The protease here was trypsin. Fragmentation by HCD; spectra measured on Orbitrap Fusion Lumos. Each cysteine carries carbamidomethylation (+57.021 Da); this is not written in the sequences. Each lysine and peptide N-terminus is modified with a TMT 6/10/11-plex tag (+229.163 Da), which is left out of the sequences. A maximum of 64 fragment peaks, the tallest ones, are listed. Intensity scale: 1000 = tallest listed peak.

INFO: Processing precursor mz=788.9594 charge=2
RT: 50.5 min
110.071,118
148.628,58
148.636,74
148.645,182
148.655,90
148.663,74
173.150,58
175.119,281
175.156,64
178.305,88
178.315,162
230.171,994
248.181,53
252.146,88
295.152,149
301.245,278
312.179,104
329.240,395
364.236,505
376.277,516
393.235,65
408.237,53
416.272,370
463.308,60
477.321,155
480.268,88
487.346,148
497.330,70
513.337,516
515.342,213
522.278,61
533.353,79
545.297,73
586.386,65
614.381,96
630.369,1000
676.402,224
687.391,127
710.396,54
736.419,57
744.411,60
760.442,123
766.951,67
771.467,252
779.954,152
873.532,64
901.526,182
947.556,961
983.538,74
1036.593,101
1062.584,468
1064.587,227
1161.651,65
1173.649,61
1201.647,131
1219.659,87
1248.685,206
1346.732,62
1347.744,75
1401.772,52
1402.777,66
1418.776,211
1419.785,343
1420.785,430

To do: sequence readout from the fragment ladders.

The precursor has m/z 788.9594 and charge 2+, which gives a neutral mass of 1575.904 Da.

y ladder, starting at 19.018 for water plus a proton, read from the C-terminus:
y1 376.277: +357.259 = K(+229.16)
y2 513.337: +137.060 = H
y3 676.402: +163.065 = Y
y(n) 947.556: +271.154 = unidentified residues
y(n) 1062.584: +115.028 = perhaps D
y(n) 1161.651: +99.067 = V
y(n) 1248.685: +87.034 = S
From the last y ion to the intact peptide (MH+): 328.23 = V with the terminal +229.16

With a proton (1.007) as the starting point, the b ladder from the N-terminus reads:
b1 329.240: +328.233 = V with the terminal +229.16
b2 416.272: +87.032 = S
b3 515.342: +99.070 = V
b4 630.369: +115.027 = perhaps D
b5 687.391: +57.022 = G
b7 901.526: +214.135 = possibly L/I + T (order not shown)
b8 1064.587: +163.061 = Y
b9 1201.647: +137.060 = H
From the final b ion to the full peptide (MH+, water subtracted): 357.25 = K(+229.16)

That gives VSV{115.027}G{214.135}YHK; these steps do not settle the rest.

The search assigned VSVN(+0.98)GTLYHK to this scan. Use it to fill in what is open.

115.027 Da is N(+0.98), whose residues add up to 115.027.
214.135 Da is TL, whose residues add up to 214.132.
Whole peptide: calculated 1575.903 Da, measured 1575.904.

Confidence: near certain, 99%
Interpreted peaks:
m/z 376.277: y1
m/z 513.337: y2
m/z 676.402: y3
m/z 947.556: y6
m/z 1062.584: y7
m/z 1161.651: y8
m/z 1248.685: y9
m/z 329.240: b1
m/z 416.272: b2
m/z 515.342: b3
m/z 630.369: b4
m/z 687.391: b5
m/z 901.526: b7
m/z 1064.587: b8
m/z 1201.647: b9
m/z 497.330: b3-H2O
m/z 301.245: a1
m/z 487.346: a3
m/z 873.532: a7
m/z 1036.593: a8
m/z 1173.649: a9
m/z 779.954: p-H2O 2+
m/z 110.071: Imm-H
m/z 230.171: cleaved tag